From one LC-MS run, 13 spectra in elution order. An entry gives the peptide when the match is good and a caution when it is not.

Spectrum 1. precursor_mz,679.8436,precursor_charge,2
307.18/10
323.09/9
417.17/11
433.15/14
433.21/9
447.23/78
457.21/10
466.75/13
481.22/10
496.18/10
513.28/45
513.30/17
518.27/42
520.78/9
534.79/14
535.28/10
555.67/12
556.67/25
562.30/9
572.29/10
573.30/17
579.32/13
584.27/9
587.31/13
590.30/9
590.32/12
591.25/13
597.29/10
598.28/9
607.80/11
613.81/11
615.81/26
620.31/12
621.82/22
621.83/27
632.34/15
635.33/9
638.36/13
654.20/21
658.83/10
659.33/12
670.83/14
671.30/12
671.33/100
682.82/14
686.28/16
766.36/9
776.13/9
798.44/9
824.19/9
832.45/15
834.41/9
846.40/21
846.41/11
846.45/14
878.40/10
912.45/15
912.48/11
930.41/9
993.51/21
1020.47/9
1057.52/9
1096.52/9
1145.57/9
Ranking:
  RLQDVANDRGSQ (fairly high)
Precursor error: +2.1 ppm
Matched intensity: 29%
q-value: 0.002
Protein's organism: Mus musculus
Fragment matches: 671.33 precursor-NH3++; 447.23 y4; 513.28 b4; 846.40 y8; 912.45 b8; 670.83 precursor-H2O++; 457.21 internal-ANDR; 481.22 y9++

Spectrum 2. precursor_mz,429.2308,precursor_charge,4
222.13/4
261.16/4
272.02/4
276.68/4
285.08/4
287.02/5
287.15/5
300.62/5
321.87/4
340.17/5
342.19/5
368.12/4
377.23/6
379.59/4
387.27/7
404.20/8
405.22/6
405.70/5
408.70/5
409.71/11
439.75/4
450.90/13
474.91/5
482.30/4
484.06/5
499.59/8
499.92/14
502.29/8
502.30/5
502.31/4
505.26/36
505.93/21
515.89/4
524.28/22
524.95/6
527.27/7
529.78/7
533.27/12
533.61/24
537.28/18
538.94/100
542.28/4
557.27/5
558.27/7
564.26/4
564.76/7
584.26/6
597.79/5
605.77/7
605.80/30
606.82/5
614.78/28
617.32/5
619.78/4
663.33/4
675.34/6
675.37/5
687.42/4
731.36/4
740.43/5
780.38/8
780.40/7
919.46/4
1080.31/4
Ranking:
  VTFRHHRYDDLVR (high)
Precursor error: +4.8 ppm
Matched intensity: 40%
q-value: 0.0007
Protein's organism: Mus musculus
Fragment matches: 538.94 y12+++; 505.26 y11+++; 605.80 y9++; 537.28 y8++; 404.20 y9+++; 780.38 y6; 387.27 y3; 405.22 internal-TFR; 675.34 y10-NH3++; 597.79 b9-H2O++; 617.32 y5; 502.30 y4; 919.46 y7-NH3; 542.28 internal-TFRH

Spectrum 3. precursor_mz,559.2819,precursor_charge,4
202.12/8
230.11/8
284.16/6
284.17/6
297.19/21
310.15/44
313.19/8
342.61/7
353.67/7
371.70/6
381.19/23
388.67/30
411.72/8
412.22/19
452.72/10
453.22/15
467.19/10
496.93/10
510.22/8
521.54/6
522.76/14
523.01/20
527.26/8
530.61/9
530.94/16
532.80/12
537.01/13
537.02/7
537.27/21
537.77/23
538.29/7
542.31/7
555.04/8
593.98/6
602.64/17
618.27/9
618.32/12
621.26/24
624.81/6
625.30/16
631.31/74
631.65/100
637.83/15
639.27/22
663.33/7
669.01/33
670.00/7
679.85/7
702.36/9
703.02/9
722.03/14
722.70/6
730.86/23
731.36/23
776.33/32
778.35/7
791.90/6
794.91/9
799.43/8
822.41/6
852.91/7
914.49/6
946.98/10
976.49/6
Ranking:
  AGTLSTDKGESLGIKHEEAPGH (high)
Precursor error: +0.4 ppm
Matched intensity: 58%
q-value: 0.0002
Protein's organism: Mus musculus
Fragment matches: 631.65 y18+++ M+1; 631.31 y18+++; 310.15 y3; 669.01 y19+++; 776.33 y7; 388.67 y7++; 621.26 y6-H2O; 537.77 y10++; 731.36 y14++ M+1; 381.19 y4; 730.86 y14++; 639.27 y6; 412.22 b5-H2O; 637.83 y12++; 452.72 y8++; 467.19 internal-HEEA; 794.91 y15++; 702.36 y13++; 230.11 b3; 510.22 y5; 527.26 y20++++; 202.12 a3

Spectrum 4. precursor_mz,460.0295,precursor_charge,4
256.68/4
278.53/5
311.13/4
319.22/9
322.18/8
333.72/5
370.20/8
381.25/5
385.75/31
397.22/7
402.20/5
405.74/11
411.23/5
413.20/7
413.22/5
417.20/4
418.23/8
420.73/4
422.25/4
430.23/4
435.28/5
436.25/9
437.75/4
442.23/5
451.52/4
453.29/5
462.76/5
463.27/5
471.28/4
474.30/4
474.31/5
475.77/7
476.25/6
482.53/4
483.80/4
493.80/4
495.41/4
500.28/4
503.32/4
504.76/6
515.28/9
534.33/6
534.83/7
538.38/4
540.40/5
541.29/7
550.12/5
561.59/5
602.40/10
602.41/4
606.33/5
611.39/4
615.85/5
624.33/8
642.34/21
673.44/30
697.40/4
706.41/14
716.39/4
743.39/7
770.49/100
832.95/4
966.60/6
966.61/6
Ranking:
  KTPVSEKTPVPAKRLVS (high)
Precursor error: +3.0 ppm
Matched intensity: 56%
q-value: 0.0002
Protein's organism: Mus musculus
Fragment matches: 770.49 y7; 385.75 y7++; 673.44 y6; 642.34 b6; 706.41 y13++; 602.40 y5; 436.25 b8++; 624.33 b6-H2O; 413.20 internal-PVSE; 541.29 internal-PVSEK; 534.83 y10++ M+1; 475.77 b9-H2O++; 966.61 y9; 476.25 b9-NH3++; 534.33 y10++; 453.29 internal-PAKR; 435.28 y8++; 697.40 y13-H2O++; 483.80 y9++; 471.28 y13+++; 474.30 y4

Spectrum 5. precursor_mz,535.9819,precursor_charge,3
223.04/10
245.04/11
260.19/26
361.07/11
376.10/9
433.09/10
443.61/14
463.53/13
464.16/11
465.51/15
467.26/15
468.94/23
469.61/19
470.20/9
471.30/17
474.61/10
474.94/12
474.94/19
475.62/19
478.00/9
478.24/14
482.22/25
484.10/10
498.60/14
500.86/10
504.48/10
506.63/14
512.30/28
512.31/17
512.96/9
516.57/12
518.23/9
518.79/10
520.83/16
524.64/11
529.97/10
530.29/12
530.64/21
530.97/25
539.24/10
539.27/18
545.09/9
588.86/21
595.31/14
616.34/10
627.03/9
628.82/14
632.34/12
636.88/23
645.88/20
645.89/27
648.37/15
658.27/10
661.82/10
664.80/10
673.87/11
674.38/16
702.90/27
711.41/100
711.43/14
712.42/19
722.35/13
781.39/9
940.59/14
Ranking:
  AIMNHVLGPRKELK (fairly high)
Precursor error: +3.4 ppm
Matched intensity: 34%
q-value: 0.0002
Protein's organism: Mus musculus
Fragment matches: 711.41 y12++; 512.30 y13+++; 702.90 y12-NH3++; 260.19 y2; 482.22 internal-MNHV; 636.88 y11-H2O++; 588.86 y10++; 645.88 y11++; 467.26 b9++; 940.59 y8; 530.29 precursor-NH3+++; 673.87 b12++; 474.61 y12+++; 529.97 precursor-H2O+++

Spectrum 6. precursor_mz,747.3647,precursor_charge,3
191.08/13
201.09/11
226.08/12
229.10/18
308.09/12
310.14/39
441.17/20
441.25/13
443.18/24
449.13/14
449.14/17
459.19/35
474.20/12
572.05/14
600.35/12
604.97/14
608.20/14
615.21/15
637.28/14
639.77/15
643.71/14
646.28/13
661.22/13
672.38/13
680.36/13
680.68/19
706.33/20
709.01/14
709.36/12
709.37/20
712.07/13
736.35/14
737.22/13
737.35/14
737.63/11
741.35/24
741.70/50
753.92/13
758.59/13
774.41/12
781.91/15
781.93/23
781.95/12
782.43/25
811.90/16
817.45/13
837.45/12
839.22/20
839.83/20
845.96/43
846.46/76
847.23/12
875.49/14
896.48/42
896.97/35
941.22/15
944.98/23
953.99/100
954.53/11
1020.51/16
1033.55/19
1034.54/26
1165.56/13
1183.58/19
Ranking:
  DSMDTGAGSIREAGGAFGKREK (fairly high)
Precursor error: +3.2 ppm
Matched intensity: 39%
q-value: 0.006
Protein's organism: Mus musculus
Fragment matches: 953.99 y19++; 846.46 y17++ M+1; 741.70 precursor-NH3+++; 845.96 y17++; 896.48 y18++; 782.43 y15++ M+1; 741.35 precursor-H2O+++; 944.98 y19-H2O++; 781.93 y15++; 449.13 b4; 875.49 y8-NH3; 637.28 b13-H2O++; 646.28 b13++; 817.45 y16++; 600.35 y5-NH3; 837.45 y17-NH3++

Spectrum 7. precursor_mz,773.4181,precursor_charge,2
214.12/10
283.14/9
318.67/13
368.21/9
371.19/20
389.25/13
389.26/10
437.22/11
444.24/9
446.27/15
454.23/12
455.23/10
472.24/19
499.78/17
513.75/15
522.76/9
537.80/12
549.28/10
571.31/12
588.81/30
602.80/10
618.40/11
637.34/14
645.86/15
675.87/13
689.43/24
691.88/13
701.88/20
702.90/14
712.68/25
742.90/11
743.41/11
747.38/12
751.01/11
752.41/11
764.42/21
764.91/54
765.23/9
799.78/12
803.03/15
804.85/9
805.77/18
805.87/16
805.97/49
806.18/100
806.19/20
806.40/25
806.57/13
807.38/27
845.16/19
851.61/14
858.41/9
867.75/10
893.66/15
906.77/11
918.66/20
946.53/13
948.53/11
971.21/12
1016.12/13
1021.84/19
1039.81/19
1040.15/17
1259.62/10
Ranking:
  [Acetyl]-TLNTQQEAKTTLR (high)
Precursor error: +3.8 ppm
Matched intensity: 21%
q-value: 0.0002
Protein's organism: Mus musculus
Fragment matches: 764.91 precursor-NH3++; 689.43 y6; 764.42 precursor-H2O++; 371.19 b3; 701.88 y12++; 472.24 b4; 946.53 y8; 389.25 y3; 454.23 b4-H2O; 537.80 y9++; 618.40 y5; 444.24 a4

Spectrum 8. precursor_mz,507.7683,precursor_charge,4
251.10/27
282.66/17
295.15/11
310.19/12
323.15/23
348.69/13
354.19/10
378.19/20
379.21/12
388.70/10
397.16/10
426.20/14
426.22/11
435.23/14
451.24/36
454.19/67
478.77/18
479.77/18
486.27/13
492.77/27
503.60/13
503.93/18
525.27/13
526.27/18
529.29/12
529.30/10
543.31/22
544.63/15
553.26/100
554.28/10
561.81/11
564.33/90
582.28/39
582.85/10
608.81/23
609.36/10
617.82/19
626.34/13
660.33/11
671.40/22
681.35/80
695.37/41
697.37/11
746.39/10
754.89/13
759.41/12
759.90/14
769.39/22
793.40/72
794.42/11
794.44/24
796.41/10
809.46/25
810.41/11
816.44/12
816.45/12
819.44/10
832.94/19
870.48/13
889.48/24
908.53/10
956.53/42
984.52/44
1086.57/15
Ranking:
  IKGAGHMVPTDKPRAAFTM (fairly high)
Precursor error: -0.2 ppm
Matched intensity: 28%
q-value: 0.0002
Protein's organism: Mus musculus
Fragment matches: 564.33 b6; 793.40 y7; 695.37 b7; 251.10 y2; 794.44 b8; 889.48 b17++; 608.81 y11-H2O++; 323.15 internal-GAGH; 543.31 internal-PRAAF; 617.82 y11++; 282.66 b6++; 554.28 b11++

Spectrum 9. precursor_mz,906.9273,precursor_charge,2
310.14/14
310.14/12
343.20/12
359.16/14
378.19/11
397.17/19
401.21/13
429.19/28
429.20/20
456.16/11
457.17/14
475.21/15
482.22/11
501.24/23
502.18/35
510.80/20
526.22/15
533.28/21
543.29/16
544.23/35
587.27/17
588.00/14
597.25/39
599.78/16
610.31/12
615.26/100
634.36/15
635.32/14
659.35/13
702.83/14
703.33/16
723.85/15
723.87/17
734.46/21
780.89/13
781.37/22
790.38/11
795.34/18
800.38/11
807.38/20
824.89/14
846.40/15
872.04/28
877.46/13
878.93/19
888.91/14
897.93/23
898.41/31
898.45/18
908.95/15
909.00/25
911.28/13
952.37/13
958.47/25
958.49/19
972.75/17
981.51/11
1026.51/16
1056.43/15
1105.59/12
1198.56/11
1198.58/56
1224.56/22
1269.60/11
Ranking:
  AEDLDAPGSPNSHIVYQ (fairly high)
Precursor error: +4.1 ppm
Matched intensity: 37%
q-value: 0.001
Protein's organism: Mus musculus
Fragment matches: 615.26 b6; 1198.58 y11; 597.25 b6-H2O; 544.23 b5; 898.41 precursor-NH3++; 429.19 b4; 897.93 precursor-H2O++; 587.27 a6; 703.33 b14++ M+1; 1026.51 y9-H2O; 526.22 b5-H2O; 310.14 y2; 635.32 y12++; 824.89 b16-H2O++; 702.83 b14++; 659.35 y5; 1269.60 y12

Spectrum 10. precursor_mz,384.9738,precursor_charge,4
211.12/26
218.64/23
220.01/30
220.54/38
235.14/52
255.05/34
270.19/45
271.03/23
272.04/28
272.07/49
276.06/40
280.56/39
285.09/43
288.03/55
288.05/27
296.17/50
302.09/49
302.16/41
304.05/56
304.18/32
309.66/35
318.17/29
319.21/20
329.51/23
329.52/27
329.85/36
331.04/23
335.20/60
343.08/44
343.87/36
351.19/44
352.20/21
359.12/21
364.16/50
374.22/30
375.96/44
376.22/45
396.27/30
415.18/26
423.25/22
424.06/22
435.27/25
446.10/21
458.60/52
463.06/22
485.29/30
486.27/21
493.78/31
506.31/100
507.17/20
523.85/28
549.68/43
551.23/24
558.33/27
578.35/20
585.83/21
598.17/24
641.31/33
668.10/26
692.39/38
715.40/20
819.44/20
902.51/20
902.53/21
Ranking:
  QRHGRLPWARLF (fairly high)
Precursor error: +4.9 ppm
Matched intensity: 14%
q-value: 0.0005
Protein's organism: Mus musculus
Fragment matches: 506.31 y4; 692.39 y5; 309.66 b5-NH3++; 318.17 b5++; 558.33 y9++; 435.27 y3; 423.25 b7++; 902.53 y7

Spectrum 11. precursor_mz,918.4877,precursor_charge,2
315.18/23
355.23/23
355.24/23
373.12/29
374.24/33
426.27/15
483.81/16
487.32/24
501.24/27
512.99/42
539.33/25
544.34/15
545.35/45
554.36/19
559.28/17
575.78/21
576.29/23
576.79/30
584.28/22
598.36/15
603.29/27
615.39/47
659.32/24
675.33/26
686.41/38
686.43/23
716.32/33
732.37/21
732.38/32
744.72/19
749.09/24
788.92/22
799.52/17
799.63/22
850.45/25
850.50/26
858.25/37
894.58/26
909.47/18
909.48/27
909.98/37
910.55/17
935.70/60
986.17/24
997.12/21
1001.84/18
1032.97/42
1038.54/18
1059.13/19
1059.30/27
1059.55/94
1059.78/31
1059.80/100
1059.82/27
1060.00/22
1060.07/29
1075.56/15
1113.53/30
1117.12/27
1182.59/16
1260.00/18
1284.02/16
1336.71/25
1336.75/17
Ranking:
  [Acetyl]-GSWKTGQSYLAAGLLKN (high)
Precursor error: +1.7 ppm
Matched intensity: 21%
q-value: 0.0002
Protein's organism: Mus musculus
Fragment matches: 615.39 y6; 686.41 y7; 909.98 precursor-NH3++; 374.24 y3; 501.24 b4; 909.48 precursor-H2O++; 675.33 b13++; 487.32 y4; 659.32 b6; 584.28 b5-H2O; 575.78 b10++; 799.52 y8; 544.34 y5; 598.36 y6-NH3

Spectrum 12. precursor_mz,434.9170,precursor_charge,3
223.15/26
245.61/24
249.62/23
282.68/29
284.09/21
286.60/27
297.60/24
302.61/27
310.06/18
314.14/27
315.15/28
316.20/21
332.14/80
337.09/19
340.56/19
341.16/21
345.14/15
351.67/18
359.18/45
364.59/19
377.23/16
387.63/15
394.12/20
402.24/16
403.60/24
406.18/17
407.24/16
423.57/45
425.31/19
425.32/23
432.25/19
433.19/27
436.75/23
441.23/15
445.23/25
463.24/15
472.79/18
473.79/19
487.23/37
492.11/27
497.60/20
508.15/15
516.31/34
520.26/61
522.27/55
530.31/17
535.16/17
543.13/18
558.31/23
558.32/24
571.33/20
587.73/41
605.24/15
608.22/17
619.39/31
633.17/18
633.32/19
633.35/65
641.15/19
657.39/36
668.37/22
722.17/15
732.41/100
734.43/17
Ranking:
  NMIVIVLGHHLG (fairly high)
Precursor error: +1.0 ppm
Matched intensity: 28%
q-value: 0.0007
Fragment matches: 732.41 y7; 332.14 internal-GHH; 633.35 y6; 520.26 y5; 359.18 b3; 445.23 y4-H2O; 341.16 b3-H2O; 571.33 b5; 425.31 internal-IVIV; 472.79 y9++; 463.24 y4

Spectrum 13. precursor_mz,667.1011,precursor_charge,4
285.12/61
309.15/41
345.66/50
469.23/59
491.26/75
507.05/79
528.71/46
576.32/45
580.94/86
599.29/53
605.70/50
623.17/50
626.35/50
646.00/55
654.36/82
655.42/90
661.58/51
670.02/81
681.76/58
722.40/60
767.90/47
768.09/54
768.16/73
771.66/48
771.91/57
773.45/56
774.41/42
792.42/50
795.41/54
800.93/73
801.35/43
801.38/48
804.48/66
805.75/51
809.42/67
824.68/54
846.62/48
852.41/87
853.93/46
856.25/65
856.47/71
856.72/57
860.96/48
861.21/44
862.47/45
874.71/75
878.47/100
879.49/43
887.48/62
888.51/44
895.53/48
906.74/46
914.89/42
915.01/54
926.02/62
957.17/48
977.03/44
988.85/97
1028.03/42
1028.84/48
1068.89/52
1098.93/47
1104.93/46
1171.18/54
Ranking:
  LFYIQGFGRSVSIWTTCLLSVFQ (low)
Fragment matches: 878.47 b15++; 809.42 y7; 722.40 b6; 1028.03 b18-H2O++

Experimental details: The sample material stems from Mus musculus. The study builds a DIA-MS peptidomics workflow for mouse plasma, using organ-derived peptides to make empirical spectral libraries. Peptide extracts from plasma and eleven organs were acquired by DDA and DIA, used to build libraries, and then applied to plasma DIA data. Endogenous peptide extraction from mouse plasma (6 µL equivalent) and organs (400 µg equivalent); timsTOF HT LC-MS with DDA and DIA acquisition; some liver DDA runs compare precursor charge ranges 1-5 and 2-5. Sample details: material: kidney; extract: endogenous peptide extract. Digestion enzyme: none used. Recorded on timsTOF HT.